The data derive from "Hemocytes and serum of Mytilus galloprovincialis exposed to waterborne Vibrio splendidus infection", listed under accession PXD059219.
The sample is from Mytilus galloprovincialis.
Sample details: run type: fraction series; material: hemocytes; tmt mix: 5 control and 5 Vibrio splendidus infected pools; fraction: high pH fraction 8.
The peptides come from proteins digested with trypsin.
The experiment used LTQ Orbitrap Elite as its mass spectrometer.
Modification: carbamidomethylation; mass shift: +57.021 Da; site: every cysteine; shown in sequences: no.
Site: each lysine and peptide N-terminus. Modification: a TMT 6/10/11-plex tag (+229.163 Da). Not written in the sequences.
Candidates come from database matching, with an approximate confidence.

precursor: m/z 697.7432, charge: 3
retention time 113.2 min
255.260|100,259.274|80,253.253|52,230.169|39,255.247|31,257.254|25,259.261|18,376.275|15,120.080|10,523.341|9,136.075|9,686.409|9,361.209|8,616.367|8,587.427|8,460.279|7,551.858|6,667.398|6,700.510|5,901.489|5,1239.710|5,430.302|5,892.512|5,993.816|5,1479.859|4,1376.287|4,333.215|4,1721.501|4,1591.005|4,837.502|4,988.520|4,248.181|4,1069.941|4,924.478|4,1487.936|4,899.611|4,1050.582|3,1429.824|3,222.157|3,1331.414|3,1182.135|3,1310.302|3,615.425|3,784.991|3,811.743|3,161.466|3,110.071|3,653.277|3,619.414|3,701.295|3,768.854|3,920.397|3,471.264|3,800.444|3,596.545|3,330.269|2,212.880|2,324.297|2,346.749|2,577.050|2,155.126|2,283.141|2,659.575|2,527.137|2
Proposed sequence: KIAQGFSTNYFK - probable, 90%
Modifications: only the fixed ones
Formula: C90[13C]12H158N19[15N]3O24
Theoretical neutral mass: 2090.2133 Da
Precursor mass error: -2.6 ppm
Intensity explained: 20%
Backbone bonds with an ion: 9 of 11
Observed mass: 2090.208 Da
Annotated peaks: immonium F at 120.080; immonium Y at 136.075; whole tag at 230.169; y1 at 376.275; y2 at 523.341; b1 at 587.427; y3 at 686.409; b2 at 700.510; y4 at 800.444; b4 at 899.611; y5 at 901.489; y6 at 988.520